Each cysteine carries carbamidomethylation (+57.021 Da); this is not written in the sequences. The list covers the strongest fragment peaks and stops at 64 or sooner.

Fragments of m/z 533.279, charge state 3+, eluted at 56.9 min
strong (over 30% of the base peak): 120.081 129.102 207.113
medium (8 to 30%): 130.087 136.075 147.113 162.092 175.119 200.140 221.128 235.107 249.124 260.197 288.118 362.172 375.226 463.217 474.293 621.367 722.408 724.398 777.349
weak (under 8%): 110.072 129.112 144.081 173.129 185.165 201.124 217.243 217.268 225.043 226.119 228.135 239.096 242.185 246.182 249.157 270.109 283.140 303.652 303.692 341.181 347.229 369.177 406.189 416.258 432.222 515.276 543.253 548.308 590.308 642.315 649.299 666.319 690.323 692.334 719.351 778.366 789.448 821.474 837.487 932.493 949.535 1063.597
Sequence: SFGDKNQVTFVDIK
P(correct): 99%
Close rivals: none
Modifications: none; Molecular formula: C72H112N18O23; Theoretical neutral mass: 1596.8148 Da; From protein: DUF3137 domain-containing protein (IGS65_007945, A0AAX1K1G5); Species: Streptococcus mutans; Measured neutral mass: 1596.815 Da
Interpreted peaks: 147.113 [y1], 260.197 [y2], 375.226 [y3], 474.293 [y4], 621.367 [y5], 722.408 [y6], 821.474 [y7], 949.535 [y8], 1063.597 [y9], 235.107 [b2], 649.299 [b6], 777.349 [b7], 129.102 [y1-H2O], 130.087 [y1-NH3], 242.185 [y2-H2O], 932.493 [y8-NH3], 207.113 [a2], 173.129 [int VT-CO], 200.140 [int QV-CO], 201.124 [int VT], 221.128 [int TF-CO], 228.135 [int QV], 249.124 [int TF], 362.172 [int FVD], 463.217 [int TFVD], 120.081 [F immonium]

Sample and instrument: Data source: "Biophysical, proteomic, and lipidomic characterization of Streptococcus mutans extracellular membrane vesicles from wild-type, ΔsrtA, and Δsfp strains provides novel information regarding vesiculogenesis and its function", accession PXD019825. Source species: Streptococcus mutans serotype C. The sample: material: cytoplasmic membrane; medium: Terleckyj defined medium; genotype: wild type. Proteolysis: trypsin. Which instrument? Q Exactive HF.